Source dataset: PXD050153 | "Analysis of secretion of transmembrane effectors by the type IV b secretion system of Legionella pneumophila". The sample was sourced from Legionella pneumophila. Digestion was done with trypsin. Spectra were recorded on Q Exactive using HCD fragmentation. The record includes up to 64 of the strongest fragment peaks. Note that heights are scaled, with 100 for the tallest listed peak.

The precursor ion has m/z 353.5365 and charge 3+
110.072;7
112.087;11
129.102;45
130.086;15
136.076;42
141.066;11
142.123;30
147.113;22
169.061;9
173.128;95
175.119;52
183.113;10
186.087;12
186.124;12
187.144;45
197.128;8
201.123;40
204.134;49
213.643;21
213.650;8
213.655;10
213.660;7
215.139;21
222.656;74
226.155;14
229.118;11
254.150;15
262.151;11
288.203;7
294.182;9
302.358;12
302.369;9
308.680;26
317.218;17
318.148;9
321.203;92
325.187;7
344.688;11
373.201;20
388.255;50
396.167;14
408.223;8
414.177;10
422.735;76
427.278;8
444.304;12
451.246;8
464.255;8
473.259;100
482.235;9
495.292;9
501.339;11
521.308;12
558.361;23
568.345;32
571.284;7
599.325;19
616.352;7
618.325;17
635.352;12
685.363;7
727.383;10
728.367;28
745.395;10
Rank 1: ITVEGDLRR
Match confidence: 0.99
Modified residues: none | Elemental formula: C44H79N15O15 | Calculated mass: 1057.5880 Da | Precursor mass error: -0.3 ppm | Share of listed intensity explained: 37% | Backbone bonds with an ion: 6 of 8 | Precursor neutral mass: 1057.588 Da
What each peak is: y1 175.12 | y3 444.30 | y3++ 222.66 | y5 616.35 | y5++ 308.68 | y6 745.40 | y6++ 373.20 | y7++ 422.74 | y8++ 473.26 | b2 215.14 | y3-NH3 427.28 | y5-NH3 599.33 | y6-H2O 727.38 | y6-NH3 728.37 | y8-H2O++ 464.26 | b2-H2O 197.13 | a2 187.14 | Imm-R-NH3 112.09